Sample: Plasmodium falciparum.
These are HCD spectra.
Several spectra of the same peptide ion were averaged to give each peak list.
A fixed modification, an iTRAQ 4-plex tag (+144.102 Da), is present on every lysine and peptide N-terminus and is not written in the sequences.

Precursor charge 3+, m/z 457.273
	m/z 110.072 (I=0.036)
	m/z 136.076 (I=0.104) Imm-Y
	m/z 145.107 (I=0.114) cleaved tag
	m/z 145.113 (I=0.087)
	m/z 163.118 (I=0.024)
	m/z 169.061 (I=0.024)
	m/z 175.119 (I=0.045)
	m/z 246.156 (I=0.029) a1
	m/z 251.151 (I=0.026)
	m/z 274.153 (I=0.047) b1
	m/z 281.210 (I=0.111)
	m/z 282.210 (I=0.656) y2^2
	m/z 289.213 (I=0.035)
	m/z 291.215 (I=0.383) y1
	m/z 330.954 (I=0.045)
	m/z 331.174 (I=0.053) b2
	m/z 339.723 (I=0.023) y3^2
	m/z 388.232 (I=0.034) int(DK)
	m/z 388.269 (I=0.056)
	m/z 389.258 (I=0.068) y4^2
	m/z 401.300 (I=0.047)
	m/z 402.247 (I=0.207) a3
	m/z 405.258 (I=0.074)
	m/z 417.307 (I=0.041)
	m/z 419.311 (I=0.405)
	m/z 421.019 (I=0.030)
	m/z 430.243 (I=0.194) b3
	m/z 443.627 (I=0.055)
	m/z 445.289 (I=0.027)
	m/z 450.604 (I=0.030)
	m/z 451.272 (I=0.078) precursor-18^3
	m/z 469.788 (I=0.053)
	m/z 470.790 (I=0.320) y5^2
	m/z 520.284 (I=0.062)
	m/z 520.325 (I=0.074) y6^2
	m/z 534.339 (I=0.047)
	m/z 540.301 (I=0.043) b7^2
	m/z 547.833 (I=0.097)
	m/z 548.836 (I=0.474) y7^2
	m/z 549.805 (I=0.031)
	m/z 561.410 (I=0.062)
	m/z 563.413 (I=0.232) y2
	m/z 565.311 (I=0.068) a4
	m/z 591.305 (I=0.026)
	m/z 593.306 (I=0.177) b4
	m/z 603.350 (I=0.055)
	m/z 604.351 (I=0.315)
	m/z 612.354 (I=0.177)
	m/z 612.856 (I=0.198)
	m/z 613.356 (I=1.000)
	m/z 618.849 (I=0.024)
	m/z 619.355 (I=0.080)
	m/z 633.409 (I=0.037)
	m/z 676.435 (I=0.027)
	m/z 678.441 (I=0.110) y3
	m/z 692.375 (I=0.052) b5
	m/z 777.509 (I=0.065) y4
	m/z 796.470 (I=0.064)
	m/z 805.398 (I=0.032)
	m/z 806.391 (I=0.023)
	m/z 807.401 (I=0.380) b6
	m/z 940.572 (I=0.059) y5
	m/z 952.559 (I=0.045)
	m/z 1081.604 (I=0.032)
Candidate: EGVYVDKK (0.99)
Modifications: only the fixed ones; Molecular formula: C54[13C]9H104N13[15N]3O17; Monoisotopic mass: 1368.7978 Da